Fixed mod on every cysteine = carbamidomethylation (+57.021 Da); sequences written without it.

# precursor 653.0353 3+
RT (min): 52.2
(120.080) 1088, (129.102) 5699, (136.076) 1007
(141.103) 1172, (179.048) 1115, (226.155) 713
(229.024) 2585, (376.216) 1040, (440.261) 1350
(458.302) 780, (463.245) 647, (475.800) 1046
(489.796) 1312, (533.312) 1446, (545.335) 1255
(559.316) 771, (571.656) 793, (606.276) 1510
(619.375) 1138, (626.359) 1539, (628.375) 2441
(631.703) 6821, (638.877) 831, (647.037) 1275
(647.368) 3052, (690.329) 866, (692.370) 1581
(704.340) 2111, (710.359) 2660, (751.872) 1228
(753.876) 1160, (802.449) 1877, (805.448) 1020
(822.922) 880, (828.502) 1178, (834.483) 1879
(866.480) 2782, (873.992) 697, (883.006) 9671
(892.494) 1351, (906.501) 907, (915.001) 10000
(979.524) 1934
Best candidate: KPQGRVVNVSSIM[Oxidation]SVRAL [0.99]
Mods: oxidation on M13
Elemental formula: C83H149N27O25S
Theoretical neutral mass: 1956.0939 Da
Intensity explained: 62%
Bonds covered: 10 of 17
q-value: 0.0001
Neutral mass: 1956.084 Da
Residues whose order the peaks leave open: G4-N8, V15-L18
Fragment annotation:
(120.080) 1088 "?", (129.102) 5699 "?", (136.076) 1007 "?"
(141.103) 1172 "?", (179.048) 1115 "?", (226.155) 713 "b2"
(229.024) 2585 "?", (376.216) 1040 "?", (440.261) 1350 "b8++"
(458.302) 780 "y4", (463.245) 647 "?", (475.800) 1046 "?"
(489.796) 1312 "b9++", (533.312) 1446 "b10++", (545.335) 1255 "y5"
(559.316) 771 "?", (571.656) 793 "?", (606.276) 1510 "?"
(619.375) 1138 "?", (626.359) 1539 "?", (628.375) 2441 "y6-CH4SO"
(631.703) 6821 "prec-CH4SO+++", (638.877) 831 "?", (647.037) 1275 "prec-H2O+++"
(647.368) 3052 "prec-NH3+++", (690.329) 866 "?", (692.370) 1581 "y6"
(704.340) 2111 "?", (710.359) 2660 "?", (751.872) 1228 "?"
(753.876) 1160 "?", (802.449) 1877 "y15++", (805.448) 1020 "y7"
(822.922) 880 "?", (828.502) 1178 "?", (834.483) 1879 "y16-CH4SO++"
(866.480) 2782 "y16++", (873.992) 697 "?", (883.006) 9671 "y17-CH4SO++"
(892.494) 1351 "y8", (906.501) 907 "y17-NH3++", (915.001) 10000 "y17++"
(979.524) 1934 "y9"

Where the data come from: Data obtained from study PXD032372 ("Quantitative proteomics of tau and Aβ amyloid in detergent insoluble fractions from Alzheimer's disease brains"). organism=Homo sapiens. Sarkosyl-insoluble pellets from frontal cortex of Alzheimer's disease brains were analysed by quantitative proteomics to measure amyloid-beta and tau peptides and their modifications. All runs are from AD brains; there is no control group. Sample details: material: frontal cortex; clinical group: Alzheimer's disease. The peptides result from digestion with Lys-N. The mass spectrometer used was Orbitrap Eclipse, with HCD as the fragmentation method.